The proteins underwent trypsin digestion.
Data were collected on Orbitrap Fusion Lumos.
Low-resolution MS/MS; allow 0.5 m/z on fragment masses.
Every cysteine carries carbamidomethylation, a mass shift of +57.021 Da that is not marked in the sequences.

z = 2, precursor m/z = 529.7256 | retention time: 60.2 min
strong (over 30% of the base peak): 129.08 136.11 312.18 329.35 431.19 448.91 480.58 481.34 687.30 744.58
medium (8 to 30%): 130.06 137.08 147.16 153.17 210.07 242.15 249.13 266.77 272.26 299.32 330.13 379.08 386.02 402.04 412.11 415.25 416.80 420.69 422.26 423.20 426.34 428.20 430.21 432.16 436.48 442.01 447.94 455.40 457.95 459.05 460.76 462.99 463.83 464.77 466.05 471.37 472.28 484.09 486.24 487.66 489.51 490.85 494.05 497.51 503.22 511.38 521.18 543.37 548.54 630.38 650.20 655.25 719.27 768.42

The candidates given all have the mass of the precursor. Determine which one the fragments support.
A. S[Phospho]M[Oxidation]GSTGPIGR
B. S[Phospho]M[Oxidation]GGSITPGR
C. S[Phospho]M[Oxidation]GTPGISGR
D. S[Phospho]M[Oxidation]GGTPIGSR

Best fit: B
The counts of b and y ions that match are 4 for A, 7 for B, 4 for C and 4 for D.

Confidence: very high
Fragment ions: parent-98^2 480.58; y7 687.30; y8 744.58; y3 329.35; y5 543.37; y6 630.38; y4 430.21